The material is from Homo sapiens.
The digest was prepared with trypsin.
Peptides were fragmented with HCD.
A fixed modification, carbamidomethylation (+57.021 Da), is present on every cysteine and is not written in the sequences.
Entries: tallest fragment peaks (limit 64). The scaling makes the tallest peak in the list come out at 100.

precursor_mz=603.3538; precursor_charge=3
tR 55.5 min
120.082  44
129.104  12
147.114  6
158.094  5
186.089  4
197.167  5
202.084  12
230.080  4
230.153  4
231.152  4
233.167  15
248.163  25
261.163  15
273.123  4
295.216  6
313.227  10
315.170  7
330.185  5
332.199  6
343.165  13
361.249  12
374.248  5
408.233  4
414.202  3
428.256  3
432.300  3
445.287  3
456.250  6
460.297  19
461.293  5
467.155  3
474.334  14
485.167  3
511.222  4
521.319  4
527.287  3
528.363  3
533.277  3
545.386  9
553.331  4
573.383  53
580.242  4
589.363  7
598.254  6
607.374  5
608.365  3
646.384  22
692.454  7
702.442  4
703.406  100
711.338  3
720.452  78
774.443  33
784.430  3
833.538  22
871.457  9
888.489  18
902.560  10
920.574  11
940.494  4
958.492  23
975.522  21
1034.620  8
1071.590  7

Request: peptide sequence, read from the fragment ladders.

With a charge of 3+, the precursor at m/z 603.3538 amounts to 1807.040 Da as a neutral molecule.

y ladder, read from the C-terminal end, beginning with water plus a proton (19.018):
y1 147.114: +128.096 = K
y2 248.163: +101.049 = T
y3 361.249: +113.086 = L/I
y4 474.334: +113.085 = L/I
y5 589.363: +115.029 = D
y6 646.384: +57.021 = G
y7 703.406: +57.022 = G
y8 774.443: +71.037 = A
y9 888.489: +114.046 = N
y10 975.522: +87.033 = S
From the end of the y ladder to the whole peptide (MH+): 832.52 = a gap that this step does not resolve

Starting from a proton (1.007), the b series reads from the N-terminus:
b? 313.227: +312.220 = a mass that would fit R + R
b? 460.297: +147.070 = F
b? 573.383: +113.086 = L/I
b? 720.452: +147.069 = F
b? 833.538: +113.086 = L/I
b? 920.574: +87.036 = S
b? 1034.620: +114.046 = N

From these steps alone: {312.220}FLFLSNAGGDLLTK. L = Leu or Ile.

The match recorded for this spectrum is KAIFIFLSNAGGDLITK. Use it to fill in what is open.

- KAI: calculated 312.216, observed 312.220
Peptide mass: 1807.024 Da (calculated).

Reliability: secure
Fragment ions:
- 147.114: y(1)
- 248.163: y(2)
- 361.249: y(3)
- 474.334: y(4)
- 589.363: y(5)
- 646.384: y(6)
- 703.406: y(7)
- 774.443: y(8)
- 888.489: y(9)
- 975.522: y(10)
- 313.227: b(3)
- 460.297: b(4)
- 573.383: b(5)
- 720.452: b(6)
- 833.538: b(7)
- 920.574: b(8)
- 1034.620: b(9)
- 553.331: b(10)(2+)
- 129.104: y(1)-H2O
- 230.153: y(2)-H2O
- 871.457: y(9)-NH3
- 958.492: y(10)-NH3
- 1071.590: y(11)-NH3
- 295.216: b(3)-H2O
- 702.442: b(6)-H2O
- 902.560: b(8)-H2O
- 432.300: a(4)
- 545.386: a(5)
- 692.454: a(6)
- 158.094: NA-CO internal
- 186.089: NA internal
- 202.084: SN internal
- 230.080: GGD internal
- 233.167: IF-CO internal
- 261.163: IF internal
- 273.123: SNA internal
- 315.170: LSN internal
- 332.199: AIF internal
- 343.165: GGDL internal
- 374.248: IFI internal
- 408.233: FIF internal
- 445.287: AIFI internal
- 521.319: IFIF internal
- 120.082: imm(F)